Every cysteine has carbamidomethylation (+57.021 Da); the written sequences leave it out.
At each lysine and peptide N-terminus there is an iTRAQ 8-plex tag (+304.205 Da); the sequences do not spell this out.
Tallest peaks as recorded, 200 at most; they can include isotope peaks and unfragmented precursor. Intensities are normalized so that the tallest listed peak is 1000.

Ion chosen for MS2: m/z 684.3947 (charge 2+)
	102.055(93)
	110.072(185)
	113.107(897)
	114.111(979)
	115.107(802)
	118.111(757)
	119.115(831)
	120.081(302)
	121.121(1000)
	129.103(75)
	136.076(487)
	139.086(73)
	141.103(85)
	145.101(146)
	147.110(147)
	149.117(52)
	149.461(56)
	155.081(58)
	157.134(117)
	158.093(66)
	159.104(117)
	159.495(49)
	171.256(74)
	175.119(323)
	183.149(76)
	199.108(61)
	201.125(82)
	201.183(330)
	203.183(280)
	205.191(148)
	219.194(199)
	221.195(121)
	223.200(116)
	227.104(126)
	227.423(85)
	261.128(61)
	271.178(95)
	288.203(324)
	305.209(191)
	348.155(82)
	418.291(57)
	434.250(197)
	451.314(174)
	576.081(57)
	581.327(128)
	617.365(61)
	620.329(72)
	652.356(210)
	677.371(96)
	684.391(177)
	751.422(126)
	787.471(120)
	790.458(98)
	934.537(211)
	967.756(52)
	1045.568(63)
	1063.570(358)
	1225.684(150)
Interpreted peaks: 175.119 y1 +R | 288.203 y2 +L | 617.365 y5 +LSE | 787.471 y7 +AV | 934.537 y8 +F | 434.250 b1 +E | 581.327 b2 +F | 652.356 b3 +A | 751.422 b4 +V | 158.093 y1-NH3 | 271.178 y2-NH3 | 102.055 E immonium | 113.107 reporter | 114.111 reporter | 115.107 reporter | 118.111 reporter | 119.115 reporter | 121.121 reporter
What it could be:
1. EFAVLSELR (high, 99%)
Mods: only the fixed ones
Molecular formula: C55[13C]7H102N15[15N]O18
Monoisotopic mass: 1366.7763 Da
Precursor mass error: -1.1 ppm
Share of listed intensity explained: 58%
Bonds covered: 6 of 8

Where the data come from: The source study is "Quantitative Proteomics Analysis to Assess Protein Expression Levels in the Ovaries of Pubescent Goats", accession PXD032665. The sample is from Capra hircus. Experimental condition: strain: Anhui white goat; material: ovary; itraq mix: prepubertal and pubertal ovaries. Protein digestion was performed with trypsin. Run on Q Exactive HF.